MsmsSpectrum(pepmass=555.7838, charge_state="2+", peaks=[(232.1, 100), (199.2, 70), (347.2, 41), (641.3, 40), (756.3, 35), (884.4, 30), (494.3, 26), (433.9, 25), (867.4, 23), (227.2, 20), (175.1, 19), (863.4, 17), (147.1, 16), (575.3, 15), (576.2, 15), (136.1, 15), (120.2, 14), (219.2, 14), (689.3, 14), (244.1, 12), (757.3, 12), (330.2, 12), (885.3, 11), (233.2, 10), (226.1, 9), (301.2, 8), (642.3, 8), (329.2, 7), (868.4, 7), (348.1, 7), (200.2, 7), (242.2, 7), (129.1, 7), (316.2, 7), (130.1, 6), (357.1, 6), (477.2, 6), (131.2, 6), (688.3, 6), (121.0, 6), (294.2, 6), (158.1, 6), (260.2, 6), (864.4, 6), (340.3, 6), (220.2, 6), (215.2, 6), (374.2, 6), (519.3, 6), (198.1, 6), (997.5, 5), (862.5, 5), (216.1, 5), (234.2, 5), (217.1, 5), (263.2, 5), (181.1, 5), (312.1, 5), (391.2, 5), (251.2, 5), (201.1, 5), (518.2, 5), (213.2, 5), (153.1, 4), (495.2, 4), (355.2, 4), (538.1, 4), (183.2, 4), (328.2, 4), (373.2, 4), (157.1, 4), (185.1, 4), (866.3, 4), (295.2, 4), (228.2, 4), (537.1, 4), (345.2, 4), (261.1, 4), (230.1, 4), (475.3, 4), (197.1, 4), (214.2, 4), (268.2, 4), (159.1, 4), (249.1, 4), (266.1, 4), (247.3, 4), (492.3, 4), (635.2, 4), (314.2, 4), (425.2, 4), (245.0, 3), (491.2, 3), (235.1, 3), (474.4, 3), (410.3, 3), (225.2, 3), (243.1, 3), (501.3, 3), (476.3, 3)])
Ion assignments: 147.1 (y1), 244.1 (y2), 347.2 (y3), 641.3 (y5), 884.4 (y8), 997.5 (y9), 227.2 (b2), 328.2 (b3), 867.4 (b8), 129.1 (y1-H2O), 226.1 (y2-H2O), 329.2 (y3-H2O), 330.2 (y3-NH3), 199.2 (a2), 642.3 (y5 13C), 868.4 (b8 13C), 885.3 (y8 13C)
Ranking: {"ILTAALT[Phospho]CPK": "70%", "ILT[Phospho]AALTCPK": "10%", "LKVEPGY[Phospho]PK": "10%", "LLQT[Phospho]ANRSK": "5%"}
Observed mass: 1109.553 Da

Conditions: Sample origin: Mus musculus. Data acquired on Orbitrap Fusion Lumos. Expect fragment mass errors of up to 0.5 m/z.